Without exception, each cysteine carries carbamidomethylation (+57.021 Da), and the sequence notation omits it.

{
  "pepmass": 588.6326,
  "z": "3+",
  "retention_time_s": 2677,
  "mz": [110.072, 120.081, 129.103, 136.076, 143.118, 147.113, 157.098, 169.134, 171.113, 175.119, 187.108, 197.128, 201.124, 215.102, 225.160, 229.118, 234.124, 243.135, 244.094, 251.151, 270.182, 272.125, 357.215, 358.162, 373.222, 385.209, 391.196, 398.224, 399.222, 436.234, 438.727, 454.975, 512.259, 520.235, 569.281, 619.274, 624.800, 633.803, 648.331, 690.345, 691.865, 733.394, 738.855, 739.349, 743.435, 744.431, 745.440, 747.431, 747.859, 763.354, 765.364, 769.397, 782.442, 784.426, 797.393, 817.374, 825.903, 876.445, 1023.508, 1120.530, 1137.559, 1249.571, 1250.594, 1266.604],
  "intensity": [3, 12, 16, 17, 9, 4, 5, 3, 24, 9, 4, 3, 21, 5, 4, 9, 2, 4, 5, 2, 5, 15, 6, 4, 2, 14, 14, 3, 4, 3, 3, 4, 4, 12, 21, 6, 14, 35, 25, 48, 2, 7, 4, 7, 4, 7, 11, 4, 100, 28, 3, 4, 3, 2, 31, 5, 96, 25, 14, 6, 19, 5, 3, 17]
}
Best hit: LGVDIENFLDKESER
Estimated confidence: confident
Runners-up: none in contention
Molecular formula: C76H122N20O28; Bond coverage: 13 of 14; Species: Homo sapiens; Residues the ladder does not order: S13-E14
Fragment annotation: y1 at 175.119; y3 at 391.196; y4 at 520.235; y5 at 648.331; y6 at 763.354; y7 at 876.445; y7(2+) at 438.727; y8 at 1023.508; y8(2+) at 512.259; y9 at 1137.559; y9(2+) at 569.281; y10 at 1266.604; y10(2+) at 633.803; y11(2+) at 690.345; y12(2+) at 747.859; y13(2+) at 797.393; y14(2+) at 825.903; b2 at 171.113; b3 at 270.182; b4 at 385.209; y9-NH3 at 1120.530; y10-NH3 at 1249.571; y10-H2O(2+) at 624.800; y12-H2O(2+) at 738.855; y12-NH3(2+) at 739.349; a2 at 143.118; a4 at 357.215; int. GV-CO at 129.103; int. GV at 157.098; int. VD-CO at 187.108; int. DI-CO at 201.124; int. VD at 215.102; int. DI at 229.118; int. IE at 243.135; int. EN at 244.094; int. GVD at 272.125; int. DIE at 358.162; F immonium at 120.081

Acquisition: Organism: Homo sapiens. Dissociation method: HCD.